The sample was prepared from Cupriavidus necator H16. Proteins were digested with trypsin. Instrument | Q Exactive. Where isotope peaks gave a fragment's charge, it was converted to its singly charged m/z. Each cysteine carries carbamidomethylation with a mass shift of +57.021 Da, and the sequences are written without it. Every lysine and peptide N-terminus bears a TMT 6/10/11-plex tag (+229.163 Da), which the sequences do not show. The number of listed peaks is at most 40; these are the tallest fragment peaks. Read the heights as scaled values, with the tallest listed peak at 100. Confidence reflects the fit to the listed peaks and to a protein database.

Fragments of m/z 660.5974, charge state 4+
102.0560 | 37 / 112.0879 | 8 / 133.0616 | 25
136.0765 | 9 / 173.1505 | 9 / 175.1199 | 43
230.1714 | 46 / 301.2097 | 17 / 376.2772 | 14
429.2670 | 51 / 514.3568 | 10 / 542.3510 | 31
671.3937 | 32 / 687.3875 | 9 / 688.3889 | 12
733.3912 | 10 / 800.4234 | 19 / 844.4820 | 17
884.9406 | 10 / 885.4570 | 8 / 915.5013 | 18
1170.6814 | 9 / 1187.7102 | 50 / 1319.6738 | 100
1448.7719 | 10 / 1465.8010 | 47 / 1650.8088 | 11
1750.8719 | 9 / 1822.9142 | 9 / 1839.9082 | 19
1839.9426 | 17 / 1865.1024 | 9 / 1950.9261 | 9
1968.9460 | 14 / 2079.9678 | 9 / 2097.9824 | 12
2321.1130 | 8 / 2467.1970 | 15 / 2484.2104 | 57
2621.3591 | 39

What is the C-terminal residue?
Residue: arginine (R).

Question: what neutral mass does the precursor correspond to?
With 1.00728 as the proton mass, (m/z − 1.00728) × 4 = 2638.360 Da.

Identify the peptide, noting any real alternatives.
#1 AQIEEATSDYDREKLQER [firm]

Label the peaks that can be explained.
mz,ion
102.0560,immonium E
112.0879,immonium R-NH3
136.0765,immonium Y
175.1199,y1
230.1714,whole tag
301.2097,b1
429.2670,b2
514.3568,a3
542.3510,b3
671.3937,b4
733.3912,y9++
800.4234,b5
884.9406,y12++
1170.6814,y7-NH3
1187.7102,y7
1448.7719,y9-NH3
1465.8010,y9
1650.8088,y11-NH3
1750.8719,y12-H2O
1822.9142,y13-NH3
1839.9426,y13